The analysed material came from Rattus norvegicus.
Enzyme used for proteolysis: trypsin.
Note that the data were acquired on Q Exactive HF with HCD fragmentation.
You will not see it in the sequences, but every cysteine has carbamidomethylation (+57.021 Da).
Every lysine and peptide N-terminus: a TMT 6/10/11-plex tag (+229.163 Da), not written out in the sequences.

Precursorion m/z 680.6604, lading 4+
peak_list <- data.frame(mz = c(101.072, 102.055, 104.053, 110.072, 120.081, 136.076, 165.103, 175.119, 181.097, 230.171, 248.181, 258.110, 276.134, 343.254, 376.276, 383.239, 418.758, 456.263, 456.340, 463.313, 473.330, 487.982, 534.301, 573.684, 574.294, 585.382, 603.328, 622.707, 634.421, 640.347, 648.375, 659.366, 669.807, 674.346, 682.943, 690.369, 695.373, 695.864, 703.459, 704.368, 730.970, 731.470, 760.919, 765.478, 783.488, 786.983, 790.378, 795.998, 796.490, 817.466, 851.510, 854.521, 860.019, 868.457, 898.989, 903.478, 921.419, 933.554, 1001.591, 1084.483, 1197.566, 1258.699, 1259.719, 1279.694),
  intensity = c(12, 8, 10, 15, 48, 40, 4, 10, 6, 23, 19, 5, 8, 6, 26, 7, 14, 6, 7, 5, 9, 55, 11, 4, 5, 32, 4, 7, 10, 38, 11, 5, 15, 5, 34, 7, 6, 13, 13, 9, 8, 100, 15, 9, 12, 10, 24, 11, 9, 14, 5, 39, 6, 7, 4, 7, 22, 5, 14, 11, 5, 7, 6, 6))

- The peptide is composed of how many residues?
  18 residues.

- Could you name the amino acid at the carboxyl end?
  Lysine (K).

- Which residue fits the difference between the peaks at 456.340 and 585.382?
  gap=129.042; residue=glutamate (E); residue mass=129.043

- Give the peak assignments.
  376.276 y1 +K, 473.330 y2 +P, 634.421 y7^2, 682.943 y8^2 +P, 731.470 y9^2 +P, 487.982 y9^3, 795.998 y10^2 +E, 860.019 y11^2 +Q, 573.684 y11^3, 933.554 y12^2 +F, 622.707 y12^3, 343.254 b1 +I, 456.340 b2 +L, 585.382 b3 +E, 783.488 b5 +PT, 854.521 b6 +A, 1001.591 b7 +F, 1258.699 b9 +QE, 796.490 y5-NH3, 786.983 y10-H2O^2, 851.510 y11-NH3^2, 765.478 b5-H2O, 258.110 QE internal, 276.134 FQ internal, 101.072 imm(Q), 102.055 imm(E), 120.081 imm(F), 230.171 intact tag

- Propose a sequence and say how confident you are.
  - ILEPTAFQEPPPKPSRPK 0.99
Likely interfering peptide: GGETSEMYLIQPDTSSKPYR, 4+, precursor 680.10. Ions: 175.119 y1, 790.378 b6, 921.419 b7, 1084.483 b8, 1197.566 b9, 1279.694 y9